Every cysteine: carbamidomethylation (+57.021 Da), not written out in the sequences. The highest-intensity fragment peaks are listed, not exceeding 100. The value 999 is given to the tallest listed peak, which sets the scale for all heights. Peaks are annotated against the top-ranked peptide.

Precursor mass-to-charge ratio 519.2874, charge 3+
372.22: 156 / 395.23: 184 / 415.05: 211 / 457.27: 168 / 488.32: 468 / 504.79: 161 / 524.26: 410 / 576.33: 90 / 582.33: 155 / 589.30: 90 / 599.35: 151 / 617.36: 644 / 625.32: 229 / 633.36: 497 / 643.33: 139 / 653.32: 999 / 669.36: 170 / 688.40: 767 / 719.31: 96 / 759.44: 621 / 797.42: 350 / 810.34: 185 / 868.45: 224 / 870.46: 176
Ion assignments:
y4: 488.32
y5 +E: 617.36
y6 +A: 688.40
y7 +A: 759.44
b6: 582.33
b7 +S: 669.36
b8 +Q: 797.42
b9 +A: 868.45
y5-H2O: 599.35
y8-NH3: 870.46
Peptide call: KAVPEGSQAAESLLR
Match probability: 90%
Modifications: none | Molecular formula: C66H114N20O23 | Intensity explained: 51% | Bonds covered: 6 of 14 | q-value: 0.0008 | Measured neutral mass: 1554.840 Da | Stretches of unproven order: K1-G6, S12-R15

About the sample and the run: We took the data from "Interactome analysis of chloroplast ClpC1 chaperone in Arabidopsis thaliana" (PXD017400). The biological material was derived from Arabidopsis thaliana. Conditions of this sample: material: rosette leaf, StrepTactin affinity eluate. Peptides were produced with trypsin as the protease. The data come from Q Exactive.